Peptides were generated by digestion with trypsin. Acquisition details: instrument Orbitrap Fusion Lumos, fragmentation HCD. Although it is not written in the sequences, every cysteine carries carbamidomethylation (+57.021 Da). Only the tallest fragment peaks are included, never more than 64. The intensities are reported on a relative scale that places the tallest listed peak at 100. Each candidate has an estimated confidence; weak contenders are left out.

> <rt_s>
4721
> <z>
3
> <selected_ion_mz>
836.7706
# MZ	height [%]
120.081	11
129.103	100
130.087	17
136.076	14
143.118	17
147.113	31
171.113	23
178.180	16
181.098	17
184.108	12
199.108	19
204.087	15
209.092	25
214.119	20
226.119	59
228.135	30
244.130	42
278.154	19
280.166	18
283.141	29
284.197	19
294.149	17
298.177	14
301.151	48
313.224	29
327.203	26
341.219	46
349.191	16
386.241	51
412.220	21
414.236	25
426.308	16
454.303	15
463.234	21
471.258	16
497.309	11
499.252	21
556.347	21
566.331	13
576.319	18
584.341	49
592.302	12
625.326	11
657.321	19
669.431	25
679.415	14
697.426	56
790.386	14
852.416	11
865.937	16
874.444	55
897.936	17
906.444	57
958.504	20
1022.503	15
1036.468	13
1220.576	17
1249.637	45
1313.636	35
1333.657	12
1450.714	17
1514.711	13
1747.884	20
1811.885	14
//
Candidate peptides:
- DKGIGLIPTVNSPGHM(+15.99)DAILNAMK [99%]
Theoretical neutral mass: 2507.2876 Da; Precursor mass error: +0.9 ppm; Share of listed intensity explained: 81%; Cleavages seen: 14 of 23; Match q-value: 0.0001; Neutral mass: 2507.290 Da; Order not shown by the fragments: D1-K2, P8-V10, N11-S12, P13-H15, M16-I19
Matched peaks: 129.103: y1-H2O | 130.087: y1-NH3 | 143.118: int(GI-CO) | 147.113: y1 | 171.113: int(GI) | 199.108: b4-NH3++ | 214.119: int(VN) | 226.119: b2-H2O | 228.135: int(LN) | 244.130: b2 | 278.154: y2 | 280.166: int(PTV-H2O) | 283.141: b3-H2O | 284.197: int(IGL) | 298.177: int(PTV) | 301.151: b3 | 341.219: int(ILN) | 349.191: y3 | 386.241: a4 | 412.220: int(PTVN) | 414.236: b4 | 463.234: y4 | 471.258: b5 | 499.252: int(PTVNS) | 556.347: a6 | 566.331: b6-H2O | 576.319: y5 | 584.341: b6 | 625.326: y12-CH4SO++ | 657.321: y12++ | 669.431: a7 | 679.415: b7-H2O | 697.426: b7 | 865.937: b17-H2O++ | 874.444: y17-CH4SO++ | 897.936: y17-NH3++ | 906.444: y17++ | 958.504: y9-CH4SO | 1022.503: y9 | 1249.637: y12-CH4SO | 1313.636: y12 | 1450.714: y14-CH4SO | 1514.711: y14 | 1747.884: y17-CH4SO | 1811.885: y17